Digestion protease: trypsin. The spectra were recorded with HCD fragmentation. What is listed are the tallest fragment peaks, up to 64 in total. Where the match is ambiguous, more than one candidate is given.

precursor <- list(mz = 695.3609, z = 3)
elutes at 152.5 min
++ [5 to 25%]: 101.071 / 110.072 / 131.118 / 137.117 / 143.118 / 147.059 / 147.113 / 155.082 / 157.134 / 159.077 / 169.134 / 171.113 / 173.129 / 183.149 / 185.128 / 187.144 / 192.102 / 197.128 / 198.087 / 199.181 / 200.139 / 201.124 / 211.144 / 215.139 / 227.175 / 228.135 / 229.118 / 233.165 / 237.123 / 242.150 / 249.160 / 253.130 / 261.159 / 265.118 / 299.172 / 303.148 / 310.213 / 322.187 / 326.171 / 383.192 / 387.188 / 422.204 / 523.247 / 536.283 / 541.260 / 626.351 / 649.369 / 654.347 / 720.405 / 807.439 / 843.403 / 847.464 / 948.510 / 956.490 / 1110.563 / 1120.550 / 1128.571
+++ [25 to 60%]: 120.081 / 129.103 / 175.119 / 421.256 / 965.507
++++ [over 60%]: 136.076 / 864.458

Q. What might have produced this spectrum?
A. {"[Carbamyl]-MKPLDGSALYTGSALDFVR": "99%"}

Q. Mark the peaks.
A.
m/z 120.081: imm F
m/z 136.076: imm Y
m/z 147.059: a1
m/z 157.134: internal AL-CO
m/z 159.077: internal SA
m/z 175.119: y1
m/z 183.149: internal PL-CO
m/z 185.128: internal AL
m/z 201.124: internal LD-CO
m/z 211.144: internal PL
m/z 229.118: internal LD
m/z 237.123: internal YT-CO
m/z 265.118: internal YT
m/z 303.148: b2
m/z 326.171: internal PLD
m/z 383.192: internal PLDG
m/z 387.188: internal SALD
m/z 421.256: y3
m/z 422.204: b8²⁺
m/z 536.283: y4
m/z 541.260: internal PLDGSA
m/z 649.369: y5
m/z 720.405: y6
m/z 807.439: y7
m/z 843.403: b8
m/z 864.458: y8
m/z 956.490: b9
m/z 965.507: y9
m/z 1110.563: y10-H2O
m/z 1128.571: y10

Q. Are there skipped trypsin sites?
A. There are none.

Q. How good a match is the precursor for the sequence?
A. The computed m/z is 695.3542; the error is therefore +9.6 ppm.

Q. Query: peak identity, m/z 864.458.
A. m/z 864.458 is due to y8, that is, the last 8 residues (GSALDFVR), charge 1+.

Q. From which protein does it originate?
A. Collagen alpha-3(VI) chain (COL6A3, P12111), residues 515 to 533.